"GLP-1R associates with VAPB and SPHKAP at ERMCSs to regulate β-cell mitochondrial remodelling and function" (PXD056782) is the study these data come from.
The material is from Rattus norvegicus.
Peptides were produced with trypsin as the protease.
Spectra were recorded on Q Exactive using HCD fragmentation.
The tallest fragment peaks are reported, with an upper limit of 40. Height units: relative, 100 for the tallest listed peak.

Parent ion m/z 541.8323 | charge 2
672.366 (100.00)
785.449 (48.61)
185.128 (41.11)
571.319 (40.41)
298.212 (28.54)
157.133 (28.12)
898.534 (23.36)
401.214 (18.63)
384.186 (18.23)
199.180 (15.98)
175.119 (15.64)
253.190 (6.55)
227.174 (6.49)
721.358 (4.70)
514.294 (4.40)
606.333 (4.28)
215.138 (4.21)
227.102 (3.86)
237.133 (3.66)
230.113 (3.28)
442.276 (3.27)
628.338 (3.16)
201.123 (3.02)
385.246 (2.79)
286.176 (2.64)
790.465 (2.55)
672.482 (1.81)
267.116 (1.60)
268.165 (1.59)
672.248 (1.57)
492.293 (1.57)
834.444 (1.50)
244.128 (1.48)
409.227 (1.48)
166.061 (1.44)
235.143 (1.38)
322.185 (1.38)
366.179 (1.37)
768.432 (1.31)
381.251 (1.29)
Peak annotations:
175.119 y1 +R
401.214 y3 +PE
514.294 y4 +I
571.319 y5 +G
672.366 y6 +T
785.449 y7 +I
898.534 y8 +L
185.128 b2 +AL
298.212 b3 +L
384.186 y3-NH3
157.133 a2
199.180 int LL-CO
215.138 int IT
227.102 int PE
227.174 int LL
268.165 int GIP
385.246 int LITG
Top hit: ALLITGIPER
Certainty: 99%
PTMs: none | Chemical formula: C49H87N13O14 | Monoisotopic mass: 1081.6495 Da | Precursor mass error: +0.5 ppm | Bonds covered: 7 of 9 | Residues the ladder does not order: A1-L2, P8-E9